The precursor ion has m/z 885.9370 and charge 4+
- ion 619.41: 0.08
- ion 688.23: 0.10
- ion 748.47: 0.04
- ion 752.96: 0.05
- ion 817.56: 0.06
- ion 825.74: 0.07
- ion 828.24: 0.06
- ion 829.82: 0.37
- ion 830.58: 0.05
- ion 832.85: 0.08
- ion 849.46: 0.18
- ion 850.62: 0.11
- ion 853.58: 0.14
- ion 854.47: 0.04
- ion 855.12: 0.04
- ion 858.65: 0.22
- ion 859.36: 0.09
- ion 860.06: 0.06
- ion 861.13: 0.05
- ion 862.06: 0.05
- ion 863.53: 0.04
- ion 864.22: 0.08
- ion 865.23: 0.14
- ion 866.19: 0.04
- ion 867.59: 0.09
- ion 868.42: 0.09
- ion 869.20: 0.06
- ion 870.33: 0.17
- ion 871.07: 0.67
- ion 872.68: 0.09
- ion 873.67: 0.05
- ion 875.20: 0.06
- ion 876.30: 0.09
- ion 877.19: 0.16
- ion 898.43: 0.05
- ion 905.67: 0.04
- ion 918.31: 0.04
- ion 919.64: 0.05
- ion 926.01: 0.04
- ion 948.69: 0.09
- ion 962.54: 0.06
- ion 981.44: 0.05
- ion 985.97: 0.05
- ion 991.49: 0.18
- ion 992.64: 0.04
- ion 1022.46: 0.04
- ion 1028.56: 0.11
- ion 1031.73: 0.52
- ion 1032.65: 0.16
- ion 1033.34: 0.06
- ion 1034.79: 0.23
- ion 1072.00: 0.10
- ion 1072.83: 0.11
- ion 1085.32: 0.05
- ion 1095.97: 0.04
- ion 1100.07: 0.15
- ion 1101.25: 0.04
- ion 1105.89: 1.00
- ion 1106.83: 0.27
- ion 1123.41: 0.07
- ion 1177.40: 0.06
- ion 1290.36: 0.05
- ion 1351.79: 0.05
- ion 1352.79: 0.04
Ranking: {"LITLEEEMTKYKPESDELTAEKITEFC[+57.0215]HR": "99%"}
Mods: carbamidomethylation on C27; Elemental formula: C154H246N38O53S2; Calculated monoisotopic mass: 3539.7164 Da; Explained intensity: 34%; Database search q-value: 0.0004; Protein: Protein disulfide-isomerase (P4hb, P09103); Position in protein: 319-347; Organism: Mus musculus; Neutral mass: 3539.719 Da
Peak identities:
1105.89	y27 3+
1031.73	y17 2+
849.46	y6
991.49	y24 3+
853.58	b14 2+
850.62	y6 isotope
1072.00	y26 3+
688.23	y17 3+
619.41	y4
962.54	y7
1351.79	b11
1352.79	b11 isotope
748.47	y5

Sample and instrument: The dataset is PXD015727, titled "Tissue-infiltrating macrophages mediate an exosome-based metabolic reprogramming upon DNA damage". Sampled organism(s): Mus musculus. Experimental condition: run type: fraction series; material: bone marrow-derived macrophage conditioned medium; medium: serum-free medium; time: 24 hours culture; extract: SDS-PAGE gel slices, in-gel trypsin digest. Enzyme: trypsin. Spectrometer: LTQ Orbitrap. Fragment m/z values are accurate only to about 0.5.